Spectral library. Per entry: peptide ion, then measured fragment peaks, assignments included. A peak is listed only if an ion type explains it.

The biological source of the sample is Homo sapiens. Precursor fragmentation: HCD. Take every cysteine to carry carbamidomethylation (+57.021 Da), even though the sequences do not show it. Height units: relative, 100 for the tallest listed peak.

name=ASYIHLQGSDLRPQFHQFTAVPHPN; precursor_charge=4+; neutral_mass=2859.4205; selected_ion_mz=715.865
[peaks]
101.0716	8 [imm Q]
110.0718	49 [imm H]
120.0813	14 [imm F]
133.0611	7 [y1]
136.0760	43 [imm Y]
207.1245	27 [internal-PH-CO]
213.0875	9 [y2-NH3]
223.1558	8 [internal-IH-CO]
230.1139	100 [y2]
235.1192	29 [internal-PH]
251.1505	18 [internal-IH]
304.1296	29 [b3-H2O]
322.1403	9 [b3]
447.1996	4 [y4-NH3]
464.2260	36 [y4]
544.2891	9 [a5]
563.2956	7 [y5]
572.2839	17 [b5]
596.9819	7 [y15 3+]
597.3166	9 [y15 3+ M+1]
634.3319	7 [y6]
660.3350	14 [b17 3+]
685.3680	14 [b6]
709.3599	7 [b18 3+]
735.3795	14 [y7]
743.0411	8 [b19 3+]
766.7205	4 [b20 3+]
767.0543	8 [b20 3+ M+1]
809.4087	4 [y21 3+]
813.4272	5 [b7]
857.4405	8 [b15 2+]
882.4470	13 [y8]
925.9709	12 [b16 2+]
1072.5066	18 [b10]
END
P(correct): 99%

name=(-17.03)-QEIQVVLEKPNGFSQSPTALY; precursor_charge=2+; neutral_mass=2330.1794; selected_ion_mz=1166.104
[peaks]
136.0762	7 [imm Y]
181.0977	9 [internal-PT-H2O]
185.1289	5 [internal-AL]
199.1081	4 [internal-PT]
242.1507	21 [internal-IQ]
252.1346	15 [internal-PTA-H2O]
270.1459	14 [internal-PTA]
295.1656	4 [y2]
326.1719	8 [a3]
354.1670	22 [b3]
357.1779	6 [internal-SPTA]
371.1936	11 [internal-EIQ]
383.2294	11 [internal-PTAL]
454.2318	5 [a4]
482.2263	75 [b4]
553.2993	13 [a5]
564.3065	27 [y5]
581.2949	100 [b5]
651.3349	9 [y6]
680.3631	57 [b6]
793.4484	15 [b7]
884.4524	6 [b16 2+]
1261.6854	4 [b11]
1281.6189	12 [y12]
1409.7180	11 [y13]
1538.7592	8 [y14]
1651.8386	12 [y15]
1652.8417	14 [y15 M+1]
1680.8689	5 [b15]
1749.8931	4 [b16-H2O]
1750.8965	10 [y16]
1767.9027	10 [b16]
END
P(correct): 99%

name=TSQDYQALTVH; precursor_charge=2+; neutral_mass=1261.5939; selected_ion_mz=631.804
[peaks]
110.0718	33 [imm H]
136.0759	31 [imm Y]
156.0770	100 [y1]
161.0923	20 [a2]
171.0768	6 [b2-H2O]
189.0867	12 [b2]
198.0871	3 [internal-SQ-H2O]
216.0989	13 [internal-SQ]
237.1343	5 [y2-H2O]
244.0929	17 [internal-QD]
255.1450	21 [y2]
268.1659	8 [internal-ALT-H2O]
286.1771	3 [internal-ALT]
292.1291	10 [internal-YQ]
299.1361	6 [b3-H2O]
331.1241	11 [internal-SQD]
356.1931	32 [y3]
363.1676	3 [internal-YQA]
407.1588	11 [internal-QDY]
414.1605	3 [b4-H2O]
451.2654	3 [y4-H2O]
469.2787	12 [y4]
478.1936	8 [internal-DYQA]
522.3037	3 [y5-H2O]
528.7603	8 [y9-H2O 2+]
540.3139	27 [y5]
650.3593	5 [y6-H2O]
651.3488	20 [y6-NH3]
668.3718	5 [y6]
831.4364	7 [y7]
946.4616	12 [y8]
1057.4934	7 [y9-NH3]
END
P(correct): 99%

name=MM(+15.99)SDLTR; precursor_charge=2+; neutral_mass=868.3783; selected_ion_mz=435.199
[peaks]
112.0884	1 [imm R-NH3]
157.1094	1 [y1-H2O]
158.0935	6 [y1-NH3]
175.1199	25 [y1]
215.0861	9 [b2-CH4SO]
259.1409	6 [y2-NH3]
276.1674	12 [y2]
279.0838	10 [b2]
360.6726	2 [y6-H2O 2+]
369.6769	2 [y6 2+]
389.2523	32 [y3]
403.1987	25 [precursor-CH4SO 2+]
504.2800	22 [y4]
573.3037	8 [y5-H2O]
591.3127	100 [y5]
674.3504	32 [y6-CH4SO]
720.3389	7 [y6-H2O]
738.3458	17 [y6]
END
P(correct): 98%

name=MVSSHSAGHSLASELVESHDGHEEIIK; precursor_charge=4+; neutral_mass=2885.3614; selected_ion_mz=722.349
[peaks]
110.0720	18 [imm H]
129.1027	15 [y1-H2O]
147.1132	18 [y1]
157.1340	16 [internal-LA-CO]
185.1292	22 [internal-LA]
203.1220	100 [a2]
231.1168	33 [b2]
260.1976	13 [y2]
447.6985	25 [b9 2+]
482.2106	19 [b10-H2O 2+]
491.2137	32 [b10 2+]
538.7532	15 [b11-H2O 2+]
547.7567	14 [b11 2+]
582.7861	28 [y10 2+]
583.2793	29 [b12 2+]
629.2784	11 [b6]
682.3087	14 [b7-H2O]
691.3124	21 [b14 2+]
717.8484	33 [precursor-H2O 4+]
718.1018	34 [precursor-NH3 4+]
718.3482	47 [precursor-NH3 4+ M+1]
747.8594	13 [b15 2+]
753.3831	16 [y13 2+]
782.3875	11 [y22 3+]
825.4513	20 [y7]
838.7090	14 [b24 3+]
861.4218	27 [y15 2+]
886.0933	77 [y25 3+]
896.9424	44 [y16 2+]
919.1175	15 [y26 3+]
919.4500	39 [y26 3+ M+1]
940.4799	19 [y8]
953.4805	23 [y17 2+]
997.0056	21 [y18 2+]
1164.5698	14 [y10]
END
P(correct): 99%